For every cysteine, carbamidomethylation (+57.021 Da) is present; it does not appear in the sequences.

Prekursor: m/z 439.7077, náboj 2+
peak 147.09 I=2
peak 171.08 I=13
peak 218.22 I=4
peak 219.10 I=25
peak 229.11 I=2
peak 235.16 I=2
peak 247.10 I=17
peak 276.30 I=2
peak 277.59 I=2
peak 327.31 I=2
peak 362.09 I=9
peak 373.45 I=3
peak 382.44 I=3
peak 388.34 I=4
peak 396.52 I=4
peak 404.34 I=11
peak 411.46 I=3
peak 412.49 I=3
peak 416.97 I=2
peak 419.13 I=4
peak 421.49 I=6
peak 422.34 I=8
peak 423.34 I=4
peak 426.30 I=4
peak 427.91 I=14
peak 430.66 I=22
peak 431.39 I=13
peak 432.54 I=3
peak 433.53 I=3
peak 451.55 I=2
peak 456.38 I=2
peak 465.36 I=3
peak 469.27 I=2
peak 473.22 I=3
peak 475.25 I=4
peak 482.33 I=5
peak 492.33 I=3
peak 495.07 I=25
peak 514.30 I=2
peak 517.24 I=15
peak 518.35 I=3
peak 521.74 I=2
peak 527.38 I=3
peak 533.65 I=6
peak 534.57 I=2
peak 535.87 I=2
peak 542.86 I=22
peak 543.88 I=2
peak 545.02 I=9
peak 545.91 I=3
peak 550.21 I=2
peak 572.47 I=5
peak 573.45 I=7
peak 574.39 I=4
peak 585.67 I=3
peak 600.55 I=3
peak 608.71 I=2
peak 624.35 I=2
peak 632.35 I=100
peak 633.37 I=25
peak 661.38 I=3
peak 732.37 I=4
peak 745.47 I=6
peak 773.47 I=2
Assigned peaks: y1 (147.09) | y2 (218.22) | y3 (404.34) | y4 (517.24) | y5 (632.35) | b2 (247.10) | b3 (362.09) | b4 (475.25) | b5 (661.38) | b6 (732.37) | y6-H2O (745.47) | b2-H2O (229.11) | a2 (219.10) | precursor-H2O++ (430.66) | y4 13C (518.35) | y5 13C (633.37)
Likeliest peptide: DMDLWAK (confident, 99%)
Formula: C39H59N9O12S
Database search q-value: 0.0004

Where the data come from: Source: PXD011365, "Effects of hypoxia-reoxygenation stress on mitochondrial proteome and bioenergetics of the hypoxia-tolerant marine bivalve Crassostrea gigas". Organism(s): Magallana gigas. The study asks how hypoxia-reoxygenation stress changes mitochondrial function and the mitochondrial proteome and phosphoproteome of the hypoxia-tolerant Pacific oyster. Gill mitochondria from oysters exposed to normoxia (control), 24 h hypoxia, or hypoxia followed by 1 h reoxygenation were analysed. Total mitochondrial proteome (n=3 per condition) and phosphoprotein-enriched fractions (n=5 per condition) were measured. Sample details: material: gill mitochondria; extract: phosphoprotein-enriched mitochondrial proteins. Protease used: trypsin. MS2 resolution: low (0.5 m/z tolerance).